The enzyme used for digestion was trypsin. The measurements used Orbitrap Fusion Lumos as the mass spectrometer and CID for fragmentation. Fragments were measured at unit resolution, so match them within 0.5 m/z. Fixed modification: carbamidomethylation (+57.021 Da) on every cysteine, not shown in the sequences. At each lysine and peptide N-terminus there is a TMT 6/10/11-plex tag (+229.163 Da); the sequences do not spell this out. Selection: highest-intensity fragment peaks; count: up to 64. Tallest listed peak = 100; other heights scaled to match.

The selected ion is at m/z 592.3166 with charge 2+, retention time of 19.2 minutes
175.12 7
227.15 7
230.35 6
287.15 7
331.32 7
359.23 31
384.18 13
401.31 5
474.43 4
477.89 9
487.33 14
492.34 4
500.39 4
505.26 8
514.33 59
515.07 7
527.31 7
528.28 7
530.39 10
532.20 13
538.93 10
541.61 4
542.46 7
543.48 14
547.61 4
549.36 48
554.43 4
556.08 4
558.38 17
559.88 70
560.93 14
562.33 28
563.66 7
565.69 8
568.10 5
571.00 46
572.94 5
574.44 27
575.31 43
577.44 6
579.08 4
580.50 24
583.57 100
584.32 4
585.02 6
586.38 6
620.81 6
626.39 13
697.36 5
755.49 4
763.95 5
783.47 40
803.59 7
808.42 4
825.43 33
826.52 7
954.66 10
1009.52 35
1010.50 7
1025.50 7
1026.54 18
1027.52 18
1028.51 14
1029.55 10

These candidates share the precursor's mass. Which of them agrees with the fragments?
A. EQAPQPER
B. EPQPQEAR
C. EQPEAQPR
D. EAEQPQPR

Answer: A
How many b and y ions match? 10 for A, 5 for B, 7 for C and 4 for D.

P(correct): 98%
Fragment matches: {"175.12": "y1", "401.31": "y3", "626.39": "y5", "697.36": "y6", "825.43": "y7", "359.23": "b1", "487.33": "b2", "558.38": "b3", "783.47": "b5", "1009.52": "b7", "287.15": "y2-NH3", "384.18": "y3-NH3", "808.42": "y7-NH3", "331.32": "a1", "530.39": "a3", "755.49": "a5", "583.57": "prec-H2O²⁺", "826.52": "y7 iso1", "1010.50": "b7 iso1"}